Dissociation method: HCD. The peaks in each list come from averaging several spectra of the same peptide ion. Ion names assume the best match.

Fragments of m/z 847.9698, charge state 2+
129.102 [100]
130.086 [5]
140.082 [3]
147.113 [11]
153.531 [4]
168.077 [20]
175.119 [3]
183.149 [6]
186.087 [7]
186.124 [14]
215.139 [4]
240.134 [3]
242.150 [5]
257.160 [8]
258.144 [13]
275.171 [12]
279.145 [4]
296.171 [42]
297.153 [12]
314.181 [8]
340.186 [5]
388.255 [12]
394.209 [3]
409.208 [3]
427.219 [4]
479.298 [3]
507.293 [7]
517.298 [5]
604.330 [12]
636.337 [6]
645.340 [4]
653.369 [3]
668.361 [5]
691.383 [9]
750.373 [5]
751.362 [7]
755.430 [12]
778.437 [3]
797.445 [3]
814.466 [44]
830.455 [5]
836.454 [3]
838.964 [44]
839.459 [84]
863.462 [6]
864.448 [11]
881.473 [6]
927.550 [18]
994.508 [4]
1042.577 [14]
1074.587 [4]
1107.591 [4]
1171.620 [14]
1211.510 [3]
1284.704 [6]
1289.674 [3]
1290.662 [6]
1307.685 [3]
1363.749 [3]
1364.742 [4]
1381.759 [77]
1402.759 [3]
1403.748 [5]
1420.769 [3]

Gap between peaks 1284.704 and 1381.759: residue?
Gap: 97.055 | Match: proline (P) | Residue mass: 97.053

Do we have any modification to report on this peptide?
Nope.

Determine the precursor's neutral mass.
It comes to 1693.925 Da, via (m/z − 1.00728) × 2.

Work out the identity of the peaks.
147.113 is y1 +K, 275.171 is y2 +Q, 388.255 is y3 +L, 517.298 is y4 +E, 604.330 is y5 +S, 814.466 is y7 +PL, 927.550 is y8 +L, 1042.577 is y9 +D, 1171.620 is y10 +E, 1284.704 is y11 +L, 1381.759 is y12 +P, 691.383 is y12^2, 755.430 is y13^2 +K, 186.087 is b2 +QG, 314.181 is b3 +K, 881.473 is b8, 1307.685 is b12, 1420.769 is b13 +L, 129.102 is y1-18, 130.086 is y1-17, 257.160 is y2-18, 258.144 is y2-17, 797.445 is y7-17, 1363.749 is y12-18, 1364.742 is y12-17, 168.077 is b2-18, 296.171 is b3-18, 297.153 is b3-17, 394.209 is b4-17, 507.293 is b5-17, 636.337 is b6-17, 750.373 is b7-18, 751.362 is b7-17, 863.462 is b8-18, 864.448 is b8-17, 1074.587 is b10-17, 1289.674 is b12-18, 1290.662 is b12-17, 645.340 is b12-18^2, 1402.759 is b13-18, 1403.748 is b13-17, 838.964 is precursor-18^2, 839.459 is precursor-17^2, 186.124 is GK internal, 242.150 is LQ internal, 340.186 is PLE internal, 427.219 is PLSE internal, 668.361 is PLSELQ internal

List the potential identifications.
#1 QGKPLEDLPLSELQK	99%

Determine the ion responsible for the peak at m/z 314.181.
The ion observed at m/z 314.181 is b3. It represents the first 3 residues (QGK), charge 1+.

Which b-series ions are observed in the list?
b2, b3, b8, b12 and b13.

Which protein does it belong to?
Argininosuccinate lyase (argH, P11447), residues 398 to 412.